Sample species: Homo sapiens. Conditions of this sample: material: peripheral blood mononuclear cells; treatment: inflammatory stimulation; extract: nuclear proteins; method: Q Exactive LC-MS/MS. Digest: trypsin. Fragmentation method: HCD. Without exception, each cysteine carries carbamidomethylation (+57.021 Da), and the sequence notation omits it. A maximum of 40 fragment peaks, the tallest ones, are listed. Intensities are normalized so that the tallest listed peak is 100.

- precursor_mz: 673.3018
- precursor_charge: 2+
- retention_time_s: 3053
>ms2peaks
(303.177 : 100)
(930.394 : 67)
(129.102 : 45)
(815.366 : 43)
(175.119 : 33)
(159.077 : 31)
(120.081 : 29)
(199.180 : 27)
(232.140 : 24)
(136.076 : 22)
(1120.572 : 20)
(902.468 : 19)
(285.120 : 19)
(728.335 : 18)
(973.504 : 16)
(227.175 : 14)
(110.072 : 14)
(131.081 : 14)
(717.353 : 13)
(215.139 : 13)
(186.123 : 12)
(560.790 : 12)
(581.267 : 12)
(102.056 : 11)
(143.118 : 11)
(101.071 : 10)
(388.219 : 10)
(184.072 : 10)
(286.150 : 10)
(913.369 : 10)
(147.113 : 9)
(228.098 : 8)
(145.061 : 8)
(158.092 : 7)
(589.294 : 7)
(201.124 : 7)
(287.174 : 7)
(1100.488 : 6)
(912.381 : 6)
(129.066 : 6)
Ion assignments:
303.18: y2
930.39: y7
815.37: y6
175.12: y1
159.08: b2
120.08: imm(F)
136.08: imm(Y)
285.12: b4-H2O
728.34: y5
131.08: a2
581.27: y4
101.07: imm(Q)
286.15: y2-NH3
913.37: y7-NH3
228.10: b3-H2O
145.06: int(GS)
158.09: y1-NH3
912.38: y7-H2O
Call: TGSGLN(+0.98)SFYDQR, firm
Mods: deamidation on N6; Calculated mass: 1344.5946 Da; Error: -4.1 ppm; Source protein: E3 SUMO-protein ligase RanBP2 (RANBP2, P49792); Organism: Homo sapiens; Residues whose order the peaks leave open: T1-G2, S3-L5, Y9-D10